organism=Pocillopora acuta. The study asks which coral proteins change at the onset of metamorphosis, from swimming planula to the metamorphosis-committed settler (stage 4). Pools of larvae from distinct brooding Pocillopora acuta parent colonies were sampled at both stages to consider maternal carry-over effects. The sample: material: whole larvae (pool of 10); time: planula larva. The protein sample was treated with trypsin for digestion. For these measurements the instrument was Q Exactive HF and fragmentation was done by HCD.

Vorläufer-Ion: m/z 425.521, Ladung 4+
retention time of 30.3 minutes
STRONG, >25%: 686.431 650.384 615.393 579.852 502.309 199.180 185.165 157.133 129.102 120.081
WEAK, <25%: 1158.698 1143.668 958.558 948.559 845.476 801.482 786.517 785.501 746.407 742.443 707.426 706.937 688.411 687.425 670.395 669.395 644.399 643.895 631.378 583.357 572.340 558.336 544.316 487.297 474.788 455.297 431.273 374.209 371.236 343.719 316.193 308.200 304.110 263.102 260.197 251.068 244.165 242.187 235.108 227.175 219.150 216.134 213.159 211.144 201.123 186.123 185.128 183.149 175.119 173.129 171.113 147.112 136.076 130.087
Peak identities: 147.11 (y(1)+ +K); 431.27 (y(3)+ +QR); 502.31 (y(4)+ +A); 615.39 (y(5)+ +L); 308.20 (y(5)++); 686.43 (y(6)+ +A); 343.72 (y(6)++); 785.50 (y(7)+ +V); 948.56 (y(8)+ +Y); 474.79 (y(8)++); 1158.70 (y(10)+ +PL); 579.85 (y(10)++); 643.90 (y(11)++ +K); 227.18 (b(2)+ +IL); 129.10 (y(1)-H2O+); 130.09 (y(1)-NH3+); 199.18 (a(2)+); 374.21 (internal PLY); 544.32 (internal PLYVA); 136.08 (Imm-Y); 644.40 (y(11)++ isotope)
Best candidate: ILVSKPLYVALAQRK (prob. 99%)
Formula: C80H139N21O19; Theoretical neutral mass: 1698.0556 Da; Intensity explained: 42%; Bond coverage: 10 of 14; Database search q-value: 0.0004; Measured neutral mass: 1698.055 Da
Further peaks fit a co-eluting peptide: VIAIGVGKLVDNKELK, 4+, precursor 424.76. Ions: 213.16 (b(2)+); 260.20 (y(2)+); 631.38 (y(5)+); 746.41 (y(6)+); 845.48 (y(7)+); 958.56 (y(8)+); 1143.67 (y(10)+)